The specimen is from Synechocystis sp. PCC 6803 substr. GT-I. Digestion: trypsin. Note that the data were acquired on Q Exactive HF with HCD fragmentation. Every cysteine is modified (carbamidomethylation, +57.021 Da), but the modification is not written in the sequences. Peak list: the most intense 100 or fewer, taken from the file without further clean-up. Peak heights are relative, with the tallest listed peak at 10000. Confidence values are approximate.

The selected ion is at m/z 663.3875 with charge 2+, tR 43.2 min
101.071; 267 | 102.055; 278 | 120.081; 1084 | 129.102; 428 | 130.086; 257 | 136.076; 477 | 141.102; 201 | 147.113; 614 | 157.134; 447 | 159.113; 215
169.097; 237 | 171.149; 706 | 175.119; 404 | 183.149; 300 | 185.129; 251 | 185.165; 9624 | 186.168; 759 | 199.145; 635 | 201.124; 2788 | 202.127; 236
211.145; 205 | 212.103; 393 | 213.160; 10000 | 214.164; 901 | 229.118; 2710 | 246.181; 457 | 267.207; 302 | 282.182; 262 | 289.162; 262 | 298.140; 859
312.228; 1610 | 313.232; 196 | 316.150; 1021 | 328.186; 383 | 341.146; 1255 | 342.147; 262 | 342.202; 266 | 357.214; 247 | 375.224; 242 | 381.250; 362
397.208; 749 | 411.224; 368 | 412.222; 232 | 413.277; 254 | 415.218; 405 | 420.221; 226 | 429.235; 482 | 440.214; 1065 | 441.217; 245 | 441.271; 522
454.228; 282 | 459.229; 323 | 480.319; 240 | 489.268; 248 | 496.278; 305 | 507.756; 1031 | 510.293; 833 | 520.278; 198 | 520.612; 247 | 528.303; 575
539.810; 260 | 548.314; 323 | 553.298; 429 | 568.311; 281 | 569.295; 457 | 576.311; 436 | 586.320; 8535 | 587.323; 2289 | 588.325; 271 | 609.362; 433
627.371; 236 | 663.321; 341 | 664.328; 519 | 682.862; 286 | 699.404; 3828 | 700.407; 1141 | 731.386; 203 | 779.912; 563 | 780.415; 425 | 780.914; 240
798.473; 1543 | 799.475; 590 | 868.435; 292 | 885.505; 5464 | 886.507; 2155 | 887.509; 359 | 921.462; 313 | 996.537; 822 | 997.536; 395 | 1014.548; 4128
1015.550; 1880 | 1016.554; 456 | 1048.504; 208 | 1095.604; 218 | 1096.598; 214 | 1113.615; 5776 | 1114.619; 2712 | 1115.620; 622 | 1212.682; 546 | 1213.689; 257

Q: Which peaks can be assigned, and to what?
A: 147.11 -> y1 | 246.18 -> y2 | 375.22 -> y3 | 489.27 -> y4 | 586.32 -> y5 | 699.40 -> y6 | 798.47 -> y7 | 885.51 -> y8 | 1014.55 -> y9 | 1113.62 -> y10 | 1212.68 -> y11 | 213.16 -> b2 | 312.23 -> b3 | 441.27 -> b4 | 528.30 -> b5 | 627.37 -> b6 | 129.10 -> y1-H2O | 130.09 -> y1-NH3 | 357.21 -> y3-H2O | 568.31 -> y5-H2O | 569.30 -> y5-NH3 | 996.54 -> y9-H2O | 1095.60 -> y10-H2O | 510.29 -> b5-H2O | 609.36 -> b6-H2O | 185.17 -> a2 | 413.28 -> a4 | 171.15 -> int. VV-CO | 183.15 -> int. LP-CO | 199.15 -> int. VV | 201.12 -> int. VE-CO | 211.15 -> int. LP | 212.10 -> int. PN | 229.12 -> int. VE | 298.14 -> int. VES-H2O | 316.15 -> int. VES | 328.19 -> int. VVE | 341.15 -> int. PNE | 415.22 -> int. VVES | 429.24 -> int. ESVL | 440.21 -> int. PNEV | 454.23 -> int. LPNE | 102.06 -> E immonium | 186.17 -> a2 M+1 | 202.13 -> int. VE-CO M+1 | 214.16 -> b2 M+1 | 313.23 -> b3 M+1 | 342.15 -> int. PNE M+1 | 441.22 -> int. PNEV M+1 | 587.32 -> y5 M+1 | 588.33 -> y5 M+2 | 700.41 -> y6 M+1 | 799.48 -> y7 M+1 | 886.51 -> y8 M+1 | 887.51 -> y8 M+2 | 997.54 -> y9-H2O M+1 | 1015.55 -> y9 M+1 | 1016.55 -> y9 M+2 | 1096.60 -> y10-H2O M+1 | 1114.62 -> y10 M+1 | 1115.62 -> y10 M+2 | 1213.69 -> y11 M+1

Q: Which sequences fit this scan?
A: IVVESVLPNEVK [99%]